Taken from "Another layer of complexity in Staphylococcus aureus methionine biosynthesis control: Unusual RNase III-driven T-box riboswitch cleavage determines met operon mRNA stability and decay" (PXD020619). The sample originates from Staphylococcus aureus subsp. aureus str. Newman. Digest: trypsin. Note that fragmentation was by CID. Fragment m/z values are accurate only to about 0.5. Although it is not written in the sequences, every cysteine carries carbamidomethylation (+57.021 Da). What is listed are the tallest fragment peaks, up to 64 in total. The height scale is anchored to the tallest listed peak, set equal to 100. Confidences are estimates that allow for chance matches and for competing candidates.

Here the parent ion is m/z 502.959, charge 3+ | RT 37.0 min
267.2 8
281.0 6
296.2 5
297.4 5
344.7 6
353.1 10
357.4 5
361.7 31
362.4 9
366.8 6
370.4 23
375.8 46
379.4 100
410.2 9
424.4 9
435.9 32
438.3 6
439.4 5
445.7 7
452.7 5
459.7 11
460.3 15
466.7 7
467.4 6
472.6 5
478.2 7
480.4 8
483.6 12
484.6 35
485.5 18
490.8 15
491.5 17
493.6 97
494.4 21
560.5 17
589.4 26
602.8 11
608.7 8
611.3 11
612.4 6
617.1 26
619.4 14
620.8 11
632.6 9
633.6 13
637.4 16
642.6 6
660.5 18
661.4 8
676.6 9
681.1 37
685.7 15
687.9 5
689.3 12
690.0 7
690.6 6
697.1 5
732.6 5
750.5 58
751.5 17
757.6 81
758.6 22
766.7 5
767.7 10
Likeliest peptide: HEKLELPASNIKK
Estimated confidence: near certain, 99%
Formula: C67H115N19O20 | Calculated mass: 1505.8566 Da | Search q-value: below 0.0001 | From protein: Small ribosomal subunit protein uS8 (rpsH, A6QJ78) | Protein's organism: Staphylococcus aureus | Order taken from the database: K3-E5, S9-N10
What each peak is: b2 267.2 | y7-H2O 2+ or y3-H2O 370.4 | b6 2+ 375.8 | y7 2+ 379.4 | b7 2+ 424.4 | y8 2+ 435.9 | b10 2+ 560.5 | y5 589.4 | b11 2+ 617.1 | b5-H2O 619.4 | b5 637.4 | y6 660.5 | y6 iso1 661.4 | b12 2+ 681.1 | y12 2+ 685.7 | b6 750.5 | b6 iso1 751.5 | y7 757.6 | y7 iso1 758.6